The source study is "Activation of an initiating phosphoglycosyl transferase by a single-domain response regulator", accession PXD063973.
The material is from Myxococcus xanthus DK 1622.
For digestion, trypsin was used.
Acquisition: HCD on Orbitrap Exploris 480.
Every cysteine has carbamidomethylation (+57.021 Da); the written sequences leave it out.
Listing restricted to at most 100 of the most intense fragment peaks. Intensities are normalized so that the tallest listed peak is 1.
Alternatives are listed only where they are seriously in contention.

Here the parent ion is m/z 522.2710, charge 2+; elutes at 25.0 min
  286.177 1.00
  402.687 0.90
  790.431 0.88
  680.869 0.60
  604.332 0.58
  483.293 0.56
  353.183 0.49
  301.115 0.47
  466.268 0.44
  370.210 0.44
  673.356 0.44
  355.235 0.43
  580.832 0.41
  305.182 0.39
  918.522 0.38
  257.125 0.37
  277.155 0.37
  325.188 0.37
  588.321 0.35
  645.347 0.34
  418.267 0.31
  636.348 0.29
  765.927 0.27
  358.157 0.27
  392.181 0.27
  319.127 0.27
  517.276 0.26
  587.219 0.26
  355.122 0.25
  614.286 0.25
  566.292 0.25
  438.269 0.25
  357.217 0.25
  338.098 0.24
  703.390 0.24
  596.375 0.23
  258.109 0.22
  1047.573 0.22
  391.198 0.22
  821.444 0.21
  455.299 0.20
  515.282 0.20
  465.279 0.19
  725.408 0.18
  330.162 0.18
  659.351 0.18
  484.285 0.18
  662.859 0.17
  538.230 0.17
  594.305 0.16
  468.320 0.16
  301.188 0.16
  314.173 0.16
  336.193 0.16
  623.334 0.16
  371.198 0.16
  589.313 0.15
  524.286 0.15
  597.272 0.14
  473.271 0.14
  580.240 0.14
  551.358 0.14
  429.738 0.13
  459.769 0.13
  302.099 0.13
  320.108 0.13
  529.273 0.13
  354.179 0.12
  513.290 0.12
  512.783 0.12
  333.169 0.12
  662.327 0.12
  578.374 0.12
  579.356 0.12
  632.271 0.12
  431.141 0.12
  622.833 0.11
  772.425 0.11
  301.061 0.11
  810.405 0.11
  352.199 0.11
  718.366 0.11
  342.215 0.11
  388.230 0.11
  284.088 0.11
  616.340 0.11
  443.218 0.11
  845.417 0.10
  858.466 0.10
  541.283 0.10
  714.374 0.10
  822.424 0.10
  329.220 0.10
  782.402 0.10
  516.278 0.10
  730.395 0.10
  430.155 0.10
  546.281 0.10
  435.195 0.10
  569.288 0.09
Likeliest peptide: QGALLLEQDG (near certain)
Monoisotopic mass: 1042.5295 Da
Precursor error: -2.0 ppm
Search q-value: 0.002
Source protein: Bifunctional ligase/repressor BirA (birA, P06709)
Neutral mass: 1042.527 Da
Peptide ends: one end was not made by the enzyme
Order not fixed by the main ion series: Q1-G2, Q8-G10
Identified fragments: b3+ 257.13, y3-H2O+ 301.12, y3-NH3+ 302.10, y3+ 319.13, a4+ 342.22, b4-H2O+ 352.20, b4-NH3+ 353.18, b4+ 370.21, y4-H2O+ 430.16, y4-NH3+ 431.14, a5+ 455.30, b5-H2O+ 465.28, b5-NH3+ 466.27, b5+ 483.29, b6-H2O+ 578.37, b6-NH3+ 579.36, b6+ 596.38, b7+ 725.41, y8+ 858.47